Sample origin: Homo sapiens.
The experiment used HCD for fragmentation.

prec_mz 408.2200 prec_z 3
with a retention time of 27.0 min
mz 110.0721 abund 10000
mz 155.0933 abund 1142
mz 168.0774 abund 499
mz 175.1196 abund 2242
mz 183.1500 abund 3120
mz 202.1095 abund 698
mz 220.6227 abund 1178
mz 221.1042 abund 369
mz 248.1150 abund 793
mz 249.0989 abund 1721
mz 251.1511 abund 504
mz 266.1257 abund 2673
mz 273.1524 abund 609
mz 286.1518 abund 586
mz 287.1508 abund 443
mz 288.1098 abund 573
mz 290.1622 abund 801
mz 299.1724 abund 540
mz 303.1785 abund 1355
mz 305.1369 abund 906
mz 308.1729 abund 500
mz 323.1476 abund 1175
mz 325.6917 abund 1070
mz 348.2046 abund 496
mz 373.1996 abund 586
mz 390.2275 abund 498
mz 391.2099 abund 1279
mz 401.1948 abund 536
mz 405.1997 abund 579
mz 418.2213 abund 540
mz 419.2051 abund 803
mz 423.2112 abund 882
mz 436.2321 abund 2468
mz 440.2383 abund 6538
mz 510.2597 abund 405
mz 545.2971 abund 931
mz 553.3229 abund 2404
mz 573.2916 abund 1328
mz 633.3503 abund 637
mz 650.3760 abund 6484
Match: HQGLHPIHQR (prob. 0.90)
Modifications: none
Elemental formula: C53H83N21O13
Error: -8.0 ppm
Precursor neutral mass: 1221.638 Da
Residues whose order the peaks leave open: H1-Q2
Explained peaks:
mz,ion
110.07,Imm-H
440.24,y3
650.38,y5
266.13,b2
436.23,b4
553.32,y4
175.12,y1
249.10,b2-17
303.18,y2
573.29,b5
220.62,y3^2
323.15,b3
325.69,y5^2
545.30,a5
305.14,b3-18
423.21,y3-17
419.21,b4-17
248.12,b2-18
633.35,y5-17
286.15,y2-17
299.17,QGL internal
418.22,b4-18
251.15,LH internal
308.17,GLH internal
348.20,LHP internal
287.15,b5^2